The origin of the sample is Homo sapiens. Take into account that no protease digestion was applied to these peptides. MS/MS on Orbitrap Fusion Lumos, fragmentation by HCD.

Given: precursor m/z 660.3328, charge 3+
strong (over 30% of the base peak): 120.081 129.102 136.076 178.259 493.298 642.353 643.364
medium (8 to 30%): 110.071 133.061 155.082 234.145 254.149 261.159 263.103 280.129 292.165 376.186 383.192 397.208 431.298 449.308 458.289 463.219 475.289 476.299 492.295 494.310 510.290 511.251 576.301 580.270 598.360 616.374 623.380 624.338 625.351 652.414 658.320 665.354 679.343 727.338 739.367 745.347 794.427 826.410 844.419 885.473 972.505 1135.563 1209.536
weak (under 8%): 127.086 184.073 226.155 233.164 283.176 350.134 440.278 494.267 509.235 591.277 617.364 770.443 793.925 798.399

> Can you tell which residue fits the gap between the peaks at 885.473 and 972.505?
That is a gap of 87.032, so it matches serine (S) (residue mass 87.032).

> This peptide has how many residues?
A total of 18 residues.

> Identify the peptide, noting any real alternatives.
GPVEGAFSVYSDFLLYKS
Match confidence: 99%
Could also be: none in contention

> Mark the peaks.
immonium Y = 136.08, immonium F = 120.08, y2 = 234.15, y8 = 972.51, y4 = 510.29, y3 = 397.21, b9-H2O = 826.41, b9 = 844.42, b8-H2O = 727.34, y9 = 1135.56, b7 = 658.32, b2 = 155.08, b8 = 745.35, internal SDFL = 463.22, b6 = 511.25, b12 = 1209.54, y7 = 885.47, y5 = 623.38, b3 = 254.15, internal DFL = 376.19, b4 = 383.19, a3 = 226.16, y6 = 770.44, internal SDF = 350.13, a2 = 127.09

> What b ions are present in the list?
b2, b3, b4, b6, b7, b8, b9 and b12.